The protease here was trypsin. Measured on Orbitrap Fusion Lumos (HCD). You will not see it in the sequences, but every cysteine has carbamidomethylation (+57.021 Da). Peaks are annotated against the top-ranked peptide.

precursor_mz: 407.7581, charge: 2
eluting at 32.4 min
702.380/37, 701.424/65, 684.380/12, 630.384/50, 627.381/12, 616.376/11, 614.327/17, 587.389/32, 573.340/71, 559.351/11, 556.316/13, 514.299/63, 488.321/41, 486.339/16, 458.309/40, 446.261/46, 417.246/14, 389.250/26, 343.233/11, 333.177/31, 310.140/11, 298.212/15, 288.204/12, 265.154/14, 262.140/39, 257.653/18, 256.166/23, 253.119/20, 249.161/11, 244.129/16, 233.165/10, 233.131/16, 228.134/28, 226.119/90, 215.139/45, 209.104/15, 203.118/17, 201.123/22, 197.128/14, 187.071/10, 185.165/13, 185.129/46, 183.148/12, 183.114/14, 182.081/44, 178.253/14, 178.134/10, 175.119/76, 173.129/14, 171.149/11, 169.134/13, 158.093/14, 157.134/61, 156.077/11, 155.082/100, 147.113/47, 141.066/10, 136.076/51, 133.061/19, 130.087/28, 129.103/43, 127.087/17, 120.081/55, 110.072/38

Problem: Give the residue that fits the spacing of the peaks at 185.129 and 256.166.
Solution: Delta = 71.037; match: alanine (A) (residue mass 71.037).

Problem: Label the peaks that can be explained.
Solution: 147.113 y1, 262.140 y2, 333.177 y3, 446.261 y4, 559.351 y5, 630.384 y6, 701.424 y7, 185.129 b2, 256.166 b3, 129.103 y1-H2O, 130.087 y1-NH3, 244.129 y2-H2O, 157.134 a2, 298.212 internal AIL

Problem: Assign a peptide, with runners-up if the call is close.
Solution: LAAILADK
Confidence: highly likely

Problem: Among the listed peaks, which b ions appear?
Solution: b2 and b3.